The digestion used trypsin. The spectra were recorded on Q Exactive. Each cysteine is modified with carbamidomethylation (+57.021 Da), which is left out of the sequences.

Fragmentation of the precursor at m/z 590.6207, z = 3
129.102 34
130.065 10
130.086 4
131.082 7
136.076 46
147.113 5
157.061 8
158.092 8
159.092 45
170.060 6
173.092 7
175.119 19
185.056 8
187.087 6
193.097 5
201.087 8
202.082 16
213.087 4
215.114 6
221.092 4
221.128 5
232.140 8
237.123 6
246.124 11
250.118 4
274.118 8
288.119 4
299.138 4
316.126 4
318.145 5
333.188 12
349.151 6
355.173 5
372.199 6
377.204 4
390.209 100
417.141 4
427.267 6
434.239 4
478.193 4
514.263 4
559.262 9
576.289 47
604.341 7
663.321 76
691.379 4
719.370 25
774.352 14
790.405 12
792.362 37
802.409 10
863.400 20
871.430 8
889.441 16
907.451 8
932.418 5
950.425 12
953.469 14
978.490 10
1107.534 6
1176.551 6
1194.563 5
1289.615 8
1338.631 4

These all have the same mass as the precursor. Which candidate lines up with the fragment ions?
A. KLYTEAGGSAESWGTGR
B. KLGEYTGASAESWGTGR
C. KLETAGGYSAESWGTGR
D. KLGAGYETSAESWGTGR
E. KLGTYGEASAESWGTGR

D: KLGAGYETSAESWGTGR.

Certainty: 0.99
Identified fragments: 175.119 = y(1) | 232.140 = y(2) | 333.188 = y(3) | 390.209 = y(4) | 576.289 = y(5) | 663.321 = y(6) | 792.362 = y(7) | 863.400 = y(8) | 950.425 = y(9) | 427.267 = b(5) | 719.370 = b(7) | 907.451 = b(9) | 978.490 = b(10) | 1107.534 = b(11) | 1194.563 = b(12) | 158.092 = y(1)-NH3 | 215.114 = y(2)-NH3 | 372.199 = y(4)-H2O | 559.262 = y(5)-NH3 | 774.352 = y(7)-H2O | 932.418 = y(9)-H2O | 802.409 = b(8)-H2O | 889.441 = b(9)-H2O | 1176.551 = b(12)-H2O | 691.379 = a(7) | 173.092 = internal AE-CO | 193.097 = internal GY-CO | 201.087 = internal AE | 221.092 = internal GY | 246.124 = internal SW-CO | 274.118 = internal SW | 288.119 = internal SAE | 349.151 = internal GAGY | 136.076 = imm Y | 159.092 = imm W